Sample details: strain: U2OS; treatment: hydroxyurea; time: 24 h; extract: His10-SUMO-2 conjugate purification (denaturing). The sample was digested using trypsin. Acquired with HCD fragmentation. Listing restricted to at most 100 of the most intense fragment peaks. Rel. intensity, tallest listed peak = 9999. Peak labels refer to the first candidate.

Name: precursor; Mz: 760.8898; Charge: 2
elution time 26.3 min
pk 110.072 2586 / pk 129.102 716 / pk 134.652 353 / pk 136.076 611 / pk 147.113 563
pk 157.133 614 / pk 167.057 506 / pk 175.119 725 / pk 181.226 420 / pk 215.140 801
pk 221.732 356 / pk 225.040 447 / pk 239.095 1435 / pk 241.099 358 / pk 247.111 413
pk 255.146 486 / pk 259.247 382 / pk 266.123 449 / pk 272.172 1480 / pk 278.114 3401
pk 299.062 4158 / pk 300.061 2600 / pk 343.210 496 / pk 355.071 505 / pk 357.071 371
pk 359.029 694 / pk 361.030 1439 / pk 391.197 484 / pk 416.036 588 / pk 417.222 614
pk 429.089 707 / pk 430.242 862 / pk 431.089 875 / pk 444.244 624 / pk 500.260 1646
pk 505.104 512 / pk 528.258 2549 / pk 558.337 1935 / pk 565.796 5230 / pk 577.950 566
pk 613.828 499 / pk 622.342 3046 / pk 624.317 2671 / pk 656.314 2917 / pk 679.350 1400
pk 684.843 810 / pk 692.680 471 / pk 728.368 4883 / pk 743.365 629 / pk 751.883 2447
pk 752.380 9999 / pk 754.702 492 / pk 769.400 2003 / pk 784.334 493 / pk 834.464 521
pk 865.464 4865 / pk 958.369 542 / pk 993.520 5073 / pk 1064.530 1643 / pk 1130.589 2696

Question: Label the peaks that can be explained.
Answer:
- y1, 175.119
- y2, 272.172
- y3, 343.210
- y4, 430.242
- y6, 624.317
- y7, 752.380
- y8, 865.464
- y9, 993.520
- y10, 1130.589
- y10++, 565.796
- y11++, 622.342
- y12++, 679.350
- b2, 278.114
- b3, 391.197
- b4, 528.258
- b5, 656.314
- b6, 769.400
- y2-NH3, 255.146
- y11-NH3++, 613.828
- a4, 500.260
- parent-H2O++, 751.883
- int HQ, 266.123
- imm H, 110.072
- imm Y, 136.076

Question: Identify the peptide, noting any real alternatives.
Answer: YNLHQIQGHSAPR (confident)